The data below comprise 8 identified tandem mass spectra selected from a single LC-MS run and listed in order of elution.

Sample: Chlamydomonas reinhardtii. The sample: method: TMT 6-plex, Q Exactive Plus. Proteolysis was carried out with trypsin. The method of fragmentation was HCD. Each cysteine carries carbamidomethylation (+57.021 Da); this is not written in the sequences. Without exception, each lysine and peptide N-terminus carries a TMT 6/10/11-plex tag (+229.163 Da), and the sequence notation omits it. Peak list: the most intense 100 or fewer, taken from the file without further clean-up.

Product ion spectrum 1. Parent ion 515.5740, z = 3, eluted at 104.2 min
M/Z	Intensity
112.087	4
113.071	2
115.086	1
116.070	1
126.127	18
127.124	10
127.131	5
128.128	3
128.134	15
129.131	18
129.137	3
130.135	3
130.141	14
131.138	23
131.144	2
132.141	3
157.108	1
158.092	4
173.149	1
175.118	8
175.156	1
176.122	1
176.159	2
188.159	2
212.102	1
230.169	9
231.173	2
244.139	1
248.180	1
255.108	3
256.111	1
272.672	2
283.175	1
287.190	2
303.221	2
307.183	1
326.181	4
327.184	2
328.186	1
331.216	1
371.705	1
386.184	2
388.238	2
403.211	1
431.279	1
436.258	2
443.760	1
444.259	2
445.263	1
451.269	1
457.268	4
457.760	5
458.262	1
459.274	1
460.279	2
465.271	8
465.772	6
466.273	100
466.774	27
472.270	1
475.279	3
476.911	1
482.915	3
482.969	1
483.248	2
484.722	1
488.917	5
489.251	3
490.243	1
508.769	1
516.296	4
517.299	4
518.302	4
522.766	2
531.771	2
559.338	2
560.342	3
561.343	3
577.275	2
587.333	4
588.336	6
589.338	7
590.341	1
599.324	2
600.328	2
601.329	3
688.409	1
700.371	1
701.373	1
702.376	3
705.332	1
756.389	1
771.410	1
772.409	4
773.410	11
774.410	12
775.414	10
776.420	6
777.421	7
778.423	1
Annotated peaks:
ion	m/z
reporter ion	131.138
reporter ion	129.131
reporter ion	126.127
reporter ion	128.134
reporter ion	130.141
reporter ion	127.124
tag ion	230.169
y1	175.118
reporter ion	127.131
R-NH3 immonium	112.087
y1-NH3	158.092
precursor-H3PO4+++	482.915
reporter ion iso1	132.141
reporter ion	129.137
reporter ion	128.128
reporter ion	130.135
tag ion iso1	231.173
y5	577.275
b1	287.190
y3-NH3	386.184
reporter ion	131.144
b2	388.238
precursor-H3PO4+++ iso1	483.248
b3++	272.672
b8-H3PO4++	522.766
y3	403.211
y1-H2O	157.108
b5-H3PO4++	371.705
b4-H3PO4++	307.183
y6	705.332
y1 iso1	176.122
y4	490.243
b6++	484.722
Likeliest peptide: GTRS(ph)EQSSPMR
Estimated probability: 90%
Chemical formula: C55[13C]4H103N19[15N]O24PS; Precursor mass error: -1.0 ppm; Bonds covered: 8 of 10; Source protein: Uncharacterized protein (CHLRE_04g228550v5, A0A2K3DUU5); Organism: Chlamydomonas reinhardtii; Observed mass: 1543.700 Da

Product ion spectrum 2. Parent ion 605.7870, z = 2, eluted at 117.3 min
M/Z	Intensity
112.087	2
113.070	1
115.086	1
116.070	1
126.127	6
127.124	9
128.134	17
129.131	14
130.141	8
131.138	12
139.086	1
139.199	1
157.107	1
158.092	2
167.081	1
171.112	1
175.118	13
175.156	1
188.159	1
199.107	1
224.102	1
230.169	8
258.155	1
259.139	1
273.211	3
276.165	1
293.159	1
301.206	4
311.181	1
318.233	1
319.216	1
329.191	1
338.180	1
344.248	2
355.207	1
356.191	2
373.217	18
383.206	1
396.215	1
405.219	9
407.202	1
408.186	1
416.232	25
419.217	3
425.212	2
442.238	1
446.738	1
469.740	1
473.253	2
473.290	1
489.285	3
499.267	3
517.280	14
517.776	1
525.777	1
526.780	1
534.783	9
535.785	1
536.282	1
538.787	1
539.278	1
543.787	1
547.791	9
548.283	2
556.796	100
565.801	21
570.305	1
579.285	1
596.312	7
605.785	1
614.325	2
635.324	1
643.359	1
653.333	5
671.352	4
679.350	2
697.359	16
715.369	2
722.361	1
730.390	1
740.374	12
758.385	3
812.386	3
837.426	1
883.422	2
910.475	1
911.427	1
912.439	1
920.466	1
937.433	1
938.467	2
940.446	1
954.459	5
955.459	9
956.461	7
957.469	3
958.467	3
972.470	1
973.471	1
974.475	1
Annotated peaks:
ion	m/z
precursor-H3PO4++	556.796
b2	416.232
y3	373.217
reporter ion	128.134
y7-H3PO4	697.359
reporter ion	129.131
b3	517.280
y1	175.118
reporter ion	131.138
b6-H3PO4	740.374
reporter ion	127.124
reporter ion	130.141
tag ion	230.169
reporter ion	126.127
b5	671.352
b1	301.206
a3	489.285
a1	273.211
y8-H3PO4	812.386
b3-H2O	499.267
y1-NH3	158.092
y3-NH3	356.191
R-NH3 immonium	112.087
b8-H3PO4	938.467
precursor++	605.785
y3-H2O	355.207
y4-H3PO4	442.238
b7-H3PO4	837.426
internal TP	199.107
y2-NH3	259.139
y2	276.165
internal TP-CO	171.112
y1-H2O	157.107
y2-H2O	258.155
a5	643.359
Likeliest peptide: ADTPGS(ph)PTR
Estimated probability: 99%
Chemical formula: C44[13C]4H81N13[15N]O20P; Precursor mass error: +0.1 ppm; Bonds covered: 7 of 8; Source protein: Uncharacterized protein (CHLRE_01g040600v5, A0A2K3E7E5); Organism: Chlamydomonas reinhardtii; Observed mass: 1209.559 Da

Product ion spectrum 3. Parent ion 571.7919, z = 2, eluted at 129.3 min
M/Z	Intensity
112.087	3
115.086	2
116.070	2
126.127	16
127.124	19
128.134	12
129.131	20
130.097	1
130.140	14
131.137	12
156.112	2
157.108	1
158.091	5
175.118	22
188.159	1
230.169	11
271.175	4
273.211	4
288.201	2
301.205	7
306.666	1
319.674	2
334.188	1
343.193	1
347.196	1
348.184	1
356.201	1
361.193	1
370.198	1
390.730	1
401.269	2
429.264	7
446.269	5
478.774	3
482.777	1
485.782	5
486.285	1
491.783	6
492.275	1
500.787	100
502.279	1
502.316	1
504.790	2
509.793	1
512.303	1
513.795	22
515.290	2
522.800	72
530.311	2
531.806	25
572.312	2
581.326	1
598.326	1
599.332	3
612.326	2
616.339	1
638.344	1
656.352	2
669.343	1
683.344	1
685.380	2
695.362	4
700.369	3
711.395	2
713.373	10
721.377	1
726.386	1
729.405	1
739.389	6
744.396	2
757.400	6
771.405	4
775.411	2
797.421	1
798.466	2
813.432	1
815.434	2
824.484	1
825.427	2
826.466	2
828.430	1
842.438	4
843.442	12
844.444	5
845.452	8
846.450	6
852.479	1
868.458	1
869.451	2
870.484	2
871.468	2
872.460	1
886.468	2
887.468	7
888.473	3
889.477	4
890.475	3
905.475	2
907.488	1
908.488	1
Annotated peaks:
ion	m/z
precursor-H3PO4++	522.800
y1	175.118
reporter ion	129.131
reporter ion	127.124
reporter ion	126.127
reporter ion	130.140
reporter ion	128.134
reporter ion	131.137
tag ion	230.169
b1	301.205
b2	429.264
b6-H3PO4	757.400
y1-NH3	158.091
y4	446.269
y2-NH3	271.175
a1	273.211
b4-H3PO4	599.332
R-NH3 immonium	112.087
b7-H3PO4	870.484
y2	288.201
b3	530.311
b5-H3PO4	656.352
y7-H3PO4	744.396
y5-H3PO4	515.290
a2	401.269
y6-H3PO4	616.339
y1-H2O	157.108
a3	502.316
b3-H2O	512.303
Likeliest peptide: AQTS(ph)GTLR
Estimated probability: 98%
Chemical formula: C41[13C]4H81N13[15N]O18P; Precursor mass error: -0.3 ppm; Bonds covered: 6 of 7; Source protein: Trichohyalin-plectin-homology domain-containing protein (CHLRE_02g073500v5, A0A2K3DZY8); Organism: Chlamydomonas reinhardtii; Observed mass: 1141.569 Da

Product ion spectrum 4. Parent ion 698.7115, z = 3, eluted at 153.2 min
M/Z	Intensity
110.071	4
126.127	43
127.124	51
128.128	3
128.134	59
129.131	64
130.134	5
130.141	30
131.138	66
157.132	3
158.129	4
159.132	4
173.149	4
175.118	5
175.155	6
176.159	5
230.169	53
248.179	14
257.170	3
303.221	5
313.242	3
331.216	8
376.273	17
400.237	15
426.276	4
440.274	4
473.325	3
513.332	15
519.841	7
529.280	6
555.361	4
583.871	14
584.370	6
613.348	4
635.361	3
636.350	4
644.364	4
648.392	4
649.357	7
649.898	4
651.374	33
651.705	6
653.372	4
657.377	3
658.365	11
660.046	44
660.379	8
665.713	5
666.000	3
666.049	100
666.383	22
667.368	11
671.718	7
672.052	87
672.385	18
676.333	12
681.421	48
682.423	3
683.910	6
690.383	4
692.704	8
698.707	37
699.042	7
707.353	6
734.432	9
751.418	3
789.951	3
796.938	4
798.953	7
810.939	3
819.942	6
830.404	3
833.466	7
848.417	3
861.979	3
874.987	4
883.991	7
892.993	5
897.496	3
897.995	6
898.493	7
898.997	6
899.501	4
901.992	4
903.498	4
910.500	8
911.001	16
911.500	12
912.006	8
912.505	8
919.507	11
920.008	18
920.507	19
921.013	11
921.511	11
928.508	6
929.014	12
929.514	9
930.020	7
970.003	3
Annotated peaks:
ion	m/z
precursor-H3PO4+++	666.049
reporter ion	131.138
reporter ion	129.131
reporter ion	128.134
tag ion	230.169
reporter ion	127.124
y4	681.421
reporter ion	126.127
precursor+++	698.707
reporter ion	130.141
precursor-H3PO4+++ iso1	666.383
y1	376.273
y2	513.332
b2-H3PO4	400.237
y7++	583.871
b9-H3PO4++	658.365
y10++	734.432
b1	331.216
precursor-H2O+++	692.704
y12-H3PO4++	833.466
precursor+++ iso1	699.042
y11++	798.953
y5++	519.841
b9++	707.353
y7++ iso1	584.370
b3-H3PO4	529.280
y9++	683.910
a1	303.221
reporter ion	130.134
H immonium	110.071
y6++	555.361
y8++	648.392
y4 iso1	682.423
b6-H3PO4	830.404
b12-H3PO4++	810.939
reporter ion	128.128
y2++	257.170
y11-H2O++	789.951
Likeliest peptide: TS(ph)ETAEGAKPAHK
Estimated probability: 98%
Chemical formula: C79[13C]12H152N20[15N]3O30P; Precursor mass error: +0.0 ppm; Bonds covered: 11 of 12; Source protein: Uncharacterized protein (CHLRE_15g639100v5, A0A2K3CWR1); Organism: Chlamydomonas reinhardtii; Observed mass: 2093.113 Da

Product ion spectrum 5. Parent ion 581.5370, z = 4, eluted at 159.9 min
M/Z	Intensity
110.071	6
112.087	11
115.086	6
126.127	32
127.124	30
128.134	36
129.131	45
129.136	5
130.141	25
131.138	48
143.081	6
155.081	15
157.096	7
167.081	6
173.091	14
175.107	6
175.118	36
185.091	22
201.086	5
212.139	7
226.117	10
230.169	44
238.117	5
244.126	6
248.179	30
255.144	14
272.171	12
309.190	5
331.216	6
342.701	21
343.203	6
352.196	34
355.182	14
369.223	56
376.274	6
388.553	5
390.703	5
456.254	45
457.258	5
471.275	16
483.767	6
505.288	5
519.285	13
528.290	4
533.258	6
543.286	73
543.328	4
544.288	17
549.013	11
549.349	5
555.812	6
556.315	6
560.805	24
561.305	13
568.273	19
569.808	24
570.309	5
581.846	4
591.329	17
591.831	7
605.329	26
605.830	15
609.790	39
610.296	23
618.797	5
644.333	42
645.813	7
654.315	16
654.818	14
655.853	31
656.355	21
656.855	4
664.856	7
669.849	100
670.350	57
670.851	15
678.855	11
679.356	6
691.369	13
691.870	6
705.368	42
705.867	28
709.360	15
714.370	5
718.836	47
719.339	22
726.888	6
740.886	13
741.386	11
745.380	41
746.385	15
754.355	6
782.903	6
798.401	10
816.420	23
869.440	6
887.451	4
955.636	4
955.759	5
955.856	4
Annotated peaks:
ion	m/z
b13-H3PO4++	669.849
y5	543.286
b13-H3PO4++ iso1	670.350
y3	369.223
reporter ion	131.138
b13++	718.836
reporter ion	129.131
y4	456.254
tag ion	230.169
y6	644.333
b14-H3PO4++	705.368
y7	745.380
b11-H2O++	609.790
y1	175.118
reporter ion	128.134
y3-NH3	352.196
reporter ion	126.127
reporter ion	127.124
b14-H3PO4++ iso1	705.867
b12-H3PO4++	605.329
reporter ion	130.141
b11-H3PO4++	569.808
b11-H2O++ iso1	610.296
y8	816.420
internal SP	185.091
b13++ iso1	719.339
b5-H3PO4++	342.701
b10++	568.273
y5 iso1	544.288
b12++	654.315
b3-H3PO4	471.275
b13-H3PO4++ iso2	670.851
internal PG	155.081
b12-H3PO4++ iso1	605.830
y7 iso1	746.385
y2-NH3	255.144
b12++ iso1	654.818
internal AT	173.091
b10-H3PO4++	519.285
b15-H3PO4++	740.886
y2	272.171
R-NH3 immonium	112.087
b15-H3PO4++ iso1	741.386
internal PGA	226.117
y8-H2O	798.401
internal SP-CO	157.096
b5-H3PO4++ iso1	343.203
b1	331.216
internal AA-CO	115.086
y9-H2O	869.440
b9-H3PO4++	483.767
internal ATA	244.126
internal AA	143.081
b14++	754.355
internal SP-H2O	167.081
y4 iso1	457.258
b11++	618.797
internal AE	201.086
b11-H3PO4++ iso1	570.309
reporter ion	129.136
y9	887.451
b4-H3PO4	528.290
Likeliest peptide: TAS(ph)GRPGAGATAEAATTSSPPR
Estimated probability: 90%
Other candidates: T(ph)ASGRPGAGATAEAATTSSPPR (confidence 5%)
These differ only in where the modification sits.
Chemical formula: C89[13C]4H157N29[15N]O37P; Precursor mass error: +0.9 ppm; Bonds covered: 13 of 21; Source protein: Uncharacterized protein (CHLRE_16g669000v5, A0A2K3CUC8); Organism: Chlamydomonas reinhardtii; Observed mass: 2322.119 Da

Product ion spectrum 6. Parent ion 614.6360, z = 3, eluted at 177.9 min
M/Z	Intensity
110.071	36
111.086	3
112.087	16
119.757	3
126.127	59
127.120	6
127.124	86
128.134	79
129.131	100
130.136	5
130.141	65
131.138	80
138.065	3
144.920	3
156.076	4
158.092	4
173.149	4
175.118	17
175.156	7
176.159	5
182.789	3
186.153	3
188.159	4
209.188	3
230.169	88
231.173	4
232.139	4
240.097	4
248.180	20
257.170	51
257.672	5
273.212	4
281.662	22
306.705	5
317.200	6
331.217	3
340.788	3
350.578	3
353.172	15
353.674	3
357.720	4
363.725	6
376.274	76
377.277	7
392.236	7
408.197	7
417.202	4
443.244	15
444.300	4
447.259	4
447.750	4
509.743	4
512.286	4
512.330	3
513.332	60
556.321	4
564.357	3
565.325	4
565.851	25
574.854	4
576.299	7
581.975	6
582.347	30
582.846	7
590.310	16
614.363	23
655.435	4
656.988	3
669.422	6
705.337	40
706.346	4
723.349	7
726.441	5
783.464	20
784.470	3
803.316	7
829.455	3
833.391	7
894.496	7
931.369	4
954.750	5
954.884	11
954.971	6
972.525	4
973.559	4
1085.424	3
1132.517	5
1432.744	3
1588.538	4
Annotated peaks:
ion	m/z
reporter ion	129.131
tag ion	230.169
reporter ion	127.124
reporter ion	131.138
reporter ion	128.134
y1	376.274
reporter ion	130.141
y2	513.332
reporter ion	126.127
y2++	257.170
b5-H3PO4	705.337
H immonium	110.071
y6	783.464
b4-H3PO4	590.310
b3-H3PO4	443.244
y7-NH3	894.496
y1 iso1	377.277
b5	803.316
b6-H3PO4	833.391
y6++	392.236
y5++	363.725
precursor-H3PO4+++	581.975
b1	317.200
y4	669.422
reporter ion	127.120
y3++	306.705
y2++ iso1	257.672
reporter ion	130.136
b10-H3PO4	1132.517
y5	726.441
tag ion iso1	231.173
y7-NH3++	447.750
b6	931.369
b5-H3PO4 iso1	706.346
y6 iso1	784.470
Likeliest peptide: SGS(ph)FDQQGGGVHK
Estimated probability: 95%
Chemical formula: C70[13C]8H123N20[15N]2O27P; Precursor mass error: -0.7 ppm; Bonds covered: 9 of 12; Source protein: PAS domain-containing protein (CHLRE_02g142166v5, A0A2K3E4J2); Organism: Chlamydomonas reinhardtii; Observed mass: 1840.886 Da

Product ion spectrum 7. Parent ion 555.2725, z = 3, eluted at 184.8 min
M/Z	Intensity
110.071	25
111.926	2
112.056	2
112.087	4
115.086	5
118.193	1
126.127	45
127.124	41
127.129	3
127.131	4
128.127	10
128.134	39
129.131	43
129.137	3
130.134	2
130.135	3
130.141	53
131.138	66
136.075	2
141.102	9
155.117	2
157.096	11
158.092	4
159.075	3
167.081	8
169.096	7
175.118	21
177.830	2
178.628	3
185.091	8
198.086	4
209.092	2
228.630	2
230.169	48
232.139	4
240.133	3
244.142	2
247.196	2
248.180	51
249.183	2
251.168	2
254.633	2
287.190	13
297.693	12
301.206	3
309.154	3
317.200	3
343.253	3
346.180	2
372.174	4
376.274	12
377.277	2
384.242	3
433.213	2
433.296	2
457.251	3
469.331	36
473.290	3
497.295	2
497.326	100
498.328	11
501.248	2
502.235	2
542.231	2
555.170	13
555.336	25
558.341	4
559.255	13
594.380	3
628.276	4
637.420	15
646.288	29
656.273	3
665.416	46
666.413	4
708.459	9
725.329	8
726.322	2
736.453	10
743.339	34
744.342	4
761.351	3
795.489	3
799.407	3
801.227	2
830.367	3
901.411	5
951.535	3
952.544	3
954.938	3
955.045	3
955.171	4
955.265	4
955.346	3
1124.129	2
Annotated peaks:
ion	m/z
b3	497.326
reporter ion	131.138
reporter ion	130.141
tag ion	230.169
b5	665.416
reporter ion	126.127
reporter ion	129.131
reporter ion	127.124
reporter ion	128.134
a3	469.331
y8-H3PO4	743.339
y7-H3PO4	646.288
y1	175.118
a5	637.420
y6-H3PO4	559.255
b1	287.190
internal SP-CO	157.096
b3 iso1	498.328
reporter ion	128.127
b6	736.453
internal PA-CO	141.102
a6	708.459
internal SP	185.091
internal SP-H2O	167.081
internal PA	169.096
y10-H3PO4	901.411
y1-NH3	158.092
R-NH3 immonium	112.087
b5 iso1	666.413
y2	232.139
reporter ion	127.131
y8-H3PO4++	372.174
y8-H3PO4 iso1	744.342
y9-H3PO4	830.367
b4	594.380
reporter ion	129.137
internal AS	159.075
reporter ion	127.129
b2	384.242
reporter ion	130.135
internal PAA	240.133
reporter ion	130.134
y4	433.213
y5-H3PO4	502.235
y3	346.180
Likeliest peptide: GPLPAASPSGS(ph)SNGR
Estimated probability: 90%
Other candidates: GPLPAASPSGSS(ph)NGR (confidence 5%)
These differ only in where the modification sits.
Chemical formula: C63[13C]4H112N20[15N]O26P; Precursor mass error: +1.6 ppm; Bonds covered: 10 of 14; Source protein: Uncharacterized protein (CHLRE_14g618776v5, A0A2K3CXV9); Organism: Chlamydomonas reinhardtii; Observed mass: 1662.796 Da

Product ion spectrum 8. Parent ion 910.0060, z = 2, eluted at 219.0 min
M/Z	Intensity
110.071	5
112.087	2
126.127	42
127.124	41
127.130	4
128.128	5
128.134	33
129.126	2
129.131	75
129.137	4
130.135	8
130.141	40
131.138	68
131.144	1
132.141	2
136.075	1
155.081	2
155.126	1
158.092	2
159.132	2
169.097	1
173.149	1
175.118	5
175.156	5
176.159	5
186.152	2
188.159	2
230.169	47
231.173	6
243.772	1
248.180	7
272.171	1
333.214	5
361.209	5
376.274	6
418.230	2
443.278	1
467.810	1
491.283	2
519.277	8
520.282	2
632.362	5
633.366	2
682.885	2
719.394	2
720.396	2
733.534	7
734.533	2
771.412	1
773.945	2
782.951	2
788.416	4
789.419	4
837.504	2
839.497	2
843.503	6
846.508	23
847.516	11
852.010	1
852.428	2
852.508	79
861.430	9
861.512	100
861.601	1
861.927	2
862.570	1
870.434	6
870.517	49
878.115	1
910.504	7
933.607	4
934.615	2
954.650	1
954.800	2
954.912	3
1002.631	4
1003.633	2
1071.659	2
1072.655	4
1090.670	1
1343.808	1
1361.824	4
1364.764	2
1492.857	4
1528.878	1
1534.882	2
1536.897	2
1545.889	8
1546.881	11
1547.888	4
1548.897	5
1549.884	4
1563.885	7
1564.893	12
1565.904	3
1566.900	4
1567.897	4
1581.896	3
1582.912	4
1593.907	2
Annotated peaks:
ion	m/z
reporter ion	129.131
reporter ion	131.138
tag ion	230.169
reporter ion	126.127
reporter ion	127.124
reporter ion	130.141
reporter ion	128.134
reporter ion	130.135
b3	519.277
y2	733.534
tag ion iso1	231.173
y1	376.274
reporter ion	128.128
b1	361.209
b4	632.362
a1	333.214
y4	933.607
reporter ion	129.137
reporter ion	127.130
y5-H3PO4	1002.631
b6-H3PO4	788.416
y4 iso1	934.615
y2 iso1	734.533
y5-H3PO4 iso1	1003.633
reporter ion	129.126
a3	491.283
b5	719.394
b2	418.230
reporter ion iso1	132.141
b5 iso1	720.396
b4 iso1	633.366
b3 iso1	520.282
reporter ion	131.144
y3	862.570
Likeliest peptide: MGTLSS(ph)AEKK
Estimated probability: 90%
Chemical formula: C67[13C]12H139N15[15N]3O25PS; Precursor mass error: +2.4 ppm; Bonds covered: 9 of 9; Source protein: Outer dynein arm protein 1 (ODA1, A8JF70); Organism: Chlamydomonas reinhardtii; Observed mass: 1817.997 Da